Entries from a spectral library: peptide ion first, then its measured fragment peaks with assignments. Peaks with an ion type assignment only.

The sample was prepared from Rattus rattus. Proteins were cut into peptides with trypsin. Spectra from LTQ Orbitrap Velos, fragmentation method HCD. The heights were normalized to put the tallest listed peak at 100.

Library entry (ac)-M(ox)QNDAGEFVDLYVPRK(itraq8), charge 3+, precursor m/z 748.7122
101.071	35	imm(Q)
136.076	18	imm(Y)
162.059	14	a1
190.054	100	b1
244.094	8	DAG internal
254.114	12	b2-CH4SO
258.109	17	AGE internal
301.116	7	NDA internal
334.141	14	GEF internal
352.739	9	y3^2
358.137	21	QND internal
362.172	17	FVD internal
392.183	7	DLY internal
402.274	7	y4^2
451.316	26	y1
483.186	9	b4-CH4SO
540.348	25	y6^2
597.862	6	y7^2
647.391	22	y8^2
687.443	32	y3-NH3
704.472	33	y3
803.539	18	y4
966.603	23	y5
1079.687	24	y6
1194.725	23	y7
1293.785	7	y8
Certainty: very high

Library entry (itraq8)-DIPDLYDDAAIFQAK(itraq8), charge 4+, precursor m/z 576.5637
101.071	5	imm(Q)
136.076	47	imm(Y)
187.071	4	DA internal
213.087	24	PD internal
231.061	4	DD internal
258.108	10	DAA internal
261.680	4	y2^2
276.134	20	FQ internal
279.097	4	YD internal
302.098	17	DDA internal
305.210	5	whole tag
325.709	4	y3^2
326.171	8	IPD internal
371.192	4	DAAI internal
373.135	23	DDAA internal
390.730	4	y4-NH3^2
394.124	13	YDD internal
399.244	5	y4^2
420.236	100	b1
451.315	57	y1
465.162	4	YDDA internal
505.326	10	a2
522.352	82	y2
533.320	98	b2
604.262	12	PDLYD internal
632.397	5	y3-H2O
633.384	22	y3-NH3
650.410	26	y3
719.288	16	PDLYDD internal
745.400	73	b4
797.479	49	y4
858.484	43	b5
885.961	9	y13^2
910.563	12	y5
981.599	4	y6
1021.548	3	b6
Certainty: very high

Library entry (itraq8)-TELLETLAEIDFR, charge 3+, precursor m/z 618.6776
102.055	11	imm(E)
157.134	3	LA-CO internal
158.092	10	y1-NH3
173.093	5	AE-CO internal
175.119	22	y1
185.128	3	LA internal
187.144	9	TL-CO internal
197.128	4	TL-H2O internal
201.087	9	AE internal
213.087	9	ET-H2O internal
215.139	9	TL internal
225.124	2	EL-H2O internal
229.118	2	ID internal
231.097	2	ET internal
235.107	8	DF-CO internal
243.135	4	EL internal
263.103	4	DF internal
305.161	12	y2-NH3
305.207	3	whole tag
314.171	3	LAE internal
322.188	100	y2
406.257	10	b1
429.195	2	AEID internal
437.214	4	y3
507.305	8	a2
517.290	10	b2-H2O
535.299	65	b2
550.298	8	y4
620.388	12	a3
630.376	4	b3-H2O
648.383	55	b3
661.331	2	y5-H2O
679.338	9	y5
733.465	3	a4
750.377	20	y6
761.468	18	b4
863.462	4	y7
890.512	11	b5
964.511	3	y8
973.548	10	b6-H2O
991.556	3	b6
Certainty: very high

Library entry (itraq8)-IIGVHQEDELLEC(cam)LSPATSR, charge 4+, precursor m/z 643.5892
102.055	9	imm(E)
110.071	9	imm(H)
133.043	18	imm(C(cam))
141.101	3	PA-CO internal
157.097	4	GV internal
169.097	4	PA internal
175.118	10	y1
243.133	4	EL internal
262.150	3	y2
266.147	15	y5^2
272.069	3	EC(cam)-H2O internal
290.077	3	EC(cam) internal
305.208	5	whole tag
346.173	3	y3-NH3
361.156	3	C(cam)LS internal
363.198	7	y3
412.766	8	b5^2
418.293	22	b1
434.236	12	y4
476.795	17	b6^2
510.193	3	HQED internal
513.276	3	y5-H2O
514.260	5	y5-NH3
531.288	50	y5
531.376	10	b2
541.316	13	b7^2
588.400	9	b3
590.318	6	b8-NH3^2
598.829	48	b8^2
600.309	5	y6-H2O
618.320	44	y6
654.348	3	b9-H2O^2
654.841	7	b9-NH3^2
659.476	4	a4
663.351	100	b9^2
687.465	17	b4
710.887	3	b10-H2O^2
711.382	4	b10-NH3^2
713.395	6	y7-H2O
719.893	29	b10^2
720.394	33	b10^2+i
731.404	13	y7
776.436	4	b11^2
824.524	9	b5
873.421	5	y8-H2O
891.434	11	y8
1002.465	4	y9-H2O
1020.474	5	y9
Certainty: very high

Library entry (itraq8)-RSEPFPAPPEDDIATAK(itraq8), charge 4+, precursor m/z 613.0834
145.097	10	AT-CO internal
155.081	6	AT-H2O internal
173.092	8	AT internal
195.112	6	PP internal
227.103	6	EP internal
305.208	7	whole tag
324.154	9	PPE internal
338.716	3	y4-H2O^2
339.195	8	b3^2
342.129	9	PED internal
387.722	11	b4^2
439.181	26	PPED internal
451.315	63	y1
457.155	22	PEDD internal
461.256	50	b5^2
509.783	29	b6^2
522.351	33	y2
545.300	95	b7^2
554.208	100	PPEDD internal
593.825	9	b8^2
623.399	27	y3
660.354	3	b3-NH3
671.854	4	y10-H2O^2
676.427	7	y4-H2O
694.436	17	y4
706.877	5	b10^2
707.867	7	y11-NH3^2
764.385	5	b11^2
821.901	35	b12^2
822.402	55	b12^2+i
893.509	9	a5
921.505	32	b5
1018.554	3	b6
1061.599	33	a7
1089.594	47	b7
Certainty: very high